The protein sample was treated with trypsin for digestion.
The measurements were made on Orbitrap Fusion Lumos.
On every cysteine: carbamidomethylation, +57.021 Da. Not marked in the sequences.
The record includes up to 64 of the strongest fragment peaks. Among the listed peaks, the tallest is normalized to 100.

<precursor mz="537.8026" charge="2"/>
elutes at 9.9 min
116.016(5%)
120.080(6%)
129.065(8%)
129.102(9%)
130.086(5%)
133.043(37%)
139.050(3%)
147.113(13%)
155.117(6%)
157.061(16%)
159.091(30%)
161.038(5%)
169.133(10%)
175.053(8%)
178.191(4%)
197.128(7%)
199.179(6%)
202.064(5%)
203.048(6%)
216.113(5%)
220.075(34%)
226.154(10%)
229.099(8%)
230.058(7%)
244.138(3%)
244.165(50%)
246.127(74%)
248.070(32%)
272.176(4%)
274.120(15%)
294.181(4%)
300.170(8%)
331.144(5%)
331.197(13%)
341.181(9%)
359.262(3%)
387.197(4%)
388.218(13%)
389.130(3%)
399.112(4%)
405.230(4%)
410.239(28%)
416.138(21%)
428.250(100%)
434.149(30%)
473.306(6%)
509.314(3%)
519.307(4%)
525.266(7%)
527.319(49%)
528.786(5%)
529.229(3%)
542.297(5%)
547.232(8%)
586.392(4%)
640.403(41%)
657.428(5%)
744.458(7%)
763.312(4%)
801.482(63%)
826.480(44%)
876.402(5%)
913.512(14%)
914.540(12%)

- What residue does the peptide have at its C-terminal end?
  That is lysine (K).

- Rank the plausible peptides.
  CLGSALNVIK [99%]

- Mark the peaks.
  147.113 -> y1; 359.262 -> y3; 473.306 -> y4; 586.392 -> y5; 657.428 -> y6; 744.458 -> y7; 801.482 -> y8; 274.120 -> b2; 331.144 -> b3; 129.102 -> y1-H2O; 130.086 -> y1-NH3; 640.403 -> y6-NH3; 133.043 -> a1; 246.127 -> a2
Apparently also in the isolation window: CSWLVPSPK (2+), giving 244.165 -> y2; 248.070 -> b2; 331.197 -> y3; 428.250 -> y4; 434.149 -> b3; 527.319 -> y5; 547.232 -> b4; 826.480 -> y7; 913.512 -> y8